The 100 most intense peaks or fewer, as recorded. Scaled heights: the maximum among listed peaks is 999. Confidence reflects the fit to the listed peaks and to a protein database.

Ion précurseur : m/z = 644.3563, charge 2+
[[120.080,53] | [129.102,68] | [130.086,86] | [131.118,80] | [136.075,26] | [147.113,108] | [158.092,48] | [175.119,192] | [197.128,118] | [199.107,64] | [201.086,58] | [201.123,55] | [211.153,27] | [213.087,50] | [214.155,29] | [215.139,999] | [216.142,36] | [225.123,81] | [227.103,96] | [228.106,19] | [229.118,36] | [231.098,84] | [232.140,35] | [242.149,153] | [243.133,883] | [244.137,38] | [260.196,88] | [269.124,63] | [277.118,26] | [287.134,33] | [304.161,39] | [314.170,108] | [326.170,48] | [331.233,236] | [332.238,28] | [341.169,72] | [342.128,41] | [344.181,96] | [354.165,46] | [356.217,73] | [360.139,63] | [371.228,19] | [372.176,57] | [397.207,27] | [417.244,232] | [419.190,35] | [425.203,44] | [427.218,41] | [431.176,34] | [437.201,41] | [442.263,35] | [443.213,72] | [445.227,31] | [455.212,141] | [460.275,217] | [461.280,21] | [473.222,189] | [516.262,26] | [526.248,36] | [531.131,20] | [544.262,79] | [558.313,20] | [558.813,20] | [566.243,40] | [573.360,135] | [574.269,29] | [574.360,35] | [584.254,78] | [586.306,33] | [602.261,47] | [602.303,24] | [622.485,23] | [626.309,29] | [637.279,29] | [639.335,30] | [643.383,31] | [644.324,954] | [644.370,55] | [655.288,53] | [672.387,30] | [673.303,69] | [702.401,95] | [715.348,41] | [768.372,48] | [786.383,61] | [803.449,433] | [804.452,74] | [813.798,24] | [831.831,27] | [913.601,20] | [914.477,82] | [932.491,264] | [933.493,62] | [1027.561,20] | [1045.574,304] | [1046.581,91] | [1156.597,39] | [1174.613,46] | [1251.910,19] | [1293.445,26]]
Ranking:
- LQ(+0.98)LETEIEALK [firm, 99%]
Modified residues: deamidation on Q2
Theoretical neutral mass: 1286.6969 Da
Precursor mass error: +0.9 ppm
Matched intensity: 60%
Bonds covered: 10 of 10
Organism: Homo sapiens
Stretches of unproven order: none
Assigned peaks: 129.102 (y1-H2O); 130.086 (y1-NH3); 147.113 (y1); 201.086 (internal EA); 213.087 (internal ET-H2O); 215.139 (a2); 216.142 (a2+i); 225.123 (b2-H2O); 231.098 (internal ET); 243.133 (b2); 244.137 (b2+i); 260.196 (y2); 314.170 (internal IEA); 326.170 (internal LET-H2O); 331.233 (y3); 332.238 (y3+i); 342.128 (internal ETE-H2O); 344.181 (internal LET); 354.165 (internal Q(+0.98)LE-H2O); 356.217 (b3); 360.139 (internal ETE); 372.176 (internal Q(+0.98)LE); 442.263 (y4-H2O); 443.213 (internal EIEA); 460.275 (y4); 461.280 (y4+i); 473.222 (internal Q(+0.98)LET); 558.313 (a5); 573.360 (y5); 574.360 (y5+i); 586.306 (b5); 702.401 (y6); 715.348 (b6); 803.449 (y7); 804.452 (y7+i); 914.477 (y8-H2O); 932.491 (y8); 933.493 (y8+i); 1027.561 (y9-H2O); 1045.574 (y9); 1046.581 (y9+i); 1156.597 (y10-H2O); 1174.613 (y10)

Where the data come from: Taxon: Homo sapiens. Experimental condition: clinical group: histologically normal; time: fetal; material: placenta; extract: basic reversed-phase peptide fractionation; method: basic reversed-phase fractionation, LTQ Orbitrap Elite; fraction: 06. The protease here was trypsin. Fragmentation = HCD.